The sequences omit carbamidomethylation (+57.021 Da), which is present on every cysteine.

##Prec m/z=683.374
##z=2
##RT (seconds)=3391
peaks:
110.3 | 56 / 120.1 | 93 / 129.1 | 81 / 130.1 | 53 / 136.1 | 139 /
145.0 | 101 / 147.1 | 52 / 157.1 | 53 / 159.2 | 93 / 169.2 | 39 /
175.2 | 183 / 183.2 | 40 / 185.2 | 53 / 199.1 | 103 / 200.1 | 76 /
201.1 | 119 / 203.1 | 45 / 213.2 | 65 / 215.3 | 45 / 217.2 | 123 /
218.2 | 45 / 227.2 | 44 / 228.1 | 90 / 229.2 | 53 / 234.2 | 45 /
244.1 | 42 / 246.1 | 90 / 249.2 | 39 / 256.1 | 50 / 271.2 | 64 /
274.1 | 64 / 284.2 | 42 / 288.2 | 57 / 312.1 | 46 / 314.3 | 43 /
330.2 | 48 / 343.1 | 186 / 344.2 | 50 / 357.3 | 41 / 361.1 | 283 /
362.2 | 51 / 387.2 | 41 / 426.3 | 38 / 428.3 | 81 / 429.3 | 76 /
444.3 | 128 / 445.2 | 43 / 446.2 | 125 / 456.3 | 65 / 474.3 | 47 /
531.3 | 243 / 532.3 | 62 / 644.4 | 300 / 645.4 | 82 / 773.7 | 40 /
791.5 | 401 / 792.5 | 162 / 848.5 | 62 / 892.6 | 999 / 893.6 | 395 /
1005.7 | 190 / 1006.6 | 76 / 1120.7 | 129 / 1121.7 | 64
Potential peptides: {"SGTDITFLSGVLR": "99%"}
Molecular formula: C60H100N16O20
Share of listed intensity explained: 69%
Cleavages seen: 10 of 12
Taxon: Escherichia coli
Neutral mass: 1364.733 Da
Labelled peaks:
mz,ion
120.1,F immonium
145.0,b2
157.1,y1-18
175.2,y1
228.1,b3-18
246.1,b3
271.2,y2-17
288.2,y2
343.1,b4-18
361.1,b4
362.2,b4+i
426.3,y4-18
444.3,y4
445.2,y4+i
446.2,a5
456.3,b5-18
474.3,b5
531.3,y5
532.3,y5+i
644.4,y6
645.4,y6+i
791.5,y7
792.5,y7+i
892.6,y8
893.6,y8+i
1005.7,y9
1006.6,y9+i
1120.7,y10
1121.7,y10+i

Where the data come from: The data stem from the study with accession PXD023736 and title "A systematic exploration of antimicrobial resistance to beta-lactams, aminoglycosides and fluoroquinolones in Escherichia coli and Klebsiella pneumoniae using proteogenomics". The sample is from Escherichia coli. Overnight Mueller-Hinton II broth cultures pelleted; lysis in deoxycholate buffer with heat and sonication, reduction, alkylation, acetone precipitation, trypsin digestion; nano-LC C18 90-min gradient, Orbitrap Fusion Lumos DDA, HCD with ion trap MS/MS. The sample: material: cell pellet; medium: Mueller-Hinton II broth; time: overnight culture. Protease used: trypsin. Spectra were recorded on Orbitrap Fusion Lumos using HCD fragmentation. Fragment masses are of low resolution, good to about 0.5 m/z.